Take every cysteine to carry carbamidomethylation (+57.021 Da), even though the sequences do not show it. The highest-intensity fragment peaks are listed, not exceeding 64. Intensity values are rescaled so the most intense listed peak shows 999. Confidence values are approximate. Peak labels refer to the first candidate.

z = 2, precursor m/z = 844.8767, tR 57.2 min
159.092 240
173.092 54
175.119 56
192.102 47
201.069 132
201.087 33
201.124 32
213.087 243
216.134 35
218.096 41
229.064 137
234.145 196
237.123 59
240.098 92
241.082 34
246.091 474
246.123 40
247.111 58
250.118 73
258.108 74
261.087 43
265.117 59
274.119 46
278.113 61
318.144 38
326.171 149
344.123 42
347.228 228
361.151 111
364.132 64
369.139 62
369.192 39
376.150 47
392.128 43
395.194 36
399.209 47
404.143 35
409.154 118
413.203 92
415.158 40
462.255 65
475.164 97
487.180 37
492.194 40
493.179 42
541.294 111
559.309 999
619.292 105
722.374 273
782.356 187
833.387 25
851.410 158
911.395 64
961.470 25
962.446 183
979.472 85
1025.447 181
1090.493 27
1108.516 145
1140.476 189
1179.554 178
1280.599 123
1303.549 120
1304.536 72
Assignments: {"173.09": "internal-TA", "201.09": "internal-AE", "201.12": "internal-LS", "213.09": "internal-PD", "216.13": "y2-H2O+", "218.10": "a2+", "229.06": "b2-NH3+", "234.15": "y2+", "237.12": "internal-YT-CO", "240.10": "internal-EQ-H2O", "246.09": "b2+", "250.12": "internal-NY-CO", "258.11": "internal-EQ", "265.12": "internal-YT", "278.11": "internal-NY", "326.17": "internal-PDL", "347.23": "y3+", "376.15": "internal-YPD", "392.13": "b3-NH3+", "409.15": "b3+", "413.20": "internal-PDLS", "462.26": "y4+", "492.19": "b4-H2O+", "493.18": "b4-NH3+", "541.29": "y5-H2O+", "559.31": "y5+", "722.37": "y6+", "851.41": "y7+", "961.47": "y8-H2O+", "962.45": "y8-NH3+", "979.47": "y8+", "1108.52": "y9+", "1179.55": "y10+", "1280.60": "y11+"}
Suggested sequence: MNYTAEQEYPDLSK - 99%
Formula: C73H109N17O27S
Calculated monoisotopic mass: 1687.7400 Da
Cleavages seen: 11 of 13
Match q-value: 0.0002
Neutral mass: 1687.739 Da
Order not shown by the fragments: M1-N2, S13-K14

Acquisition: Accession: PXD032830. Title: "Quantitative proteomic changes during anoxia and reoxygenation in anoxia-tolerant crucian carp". Proteins were subjected to digestion with trypsin. MS/MS acquired on Q Exactive.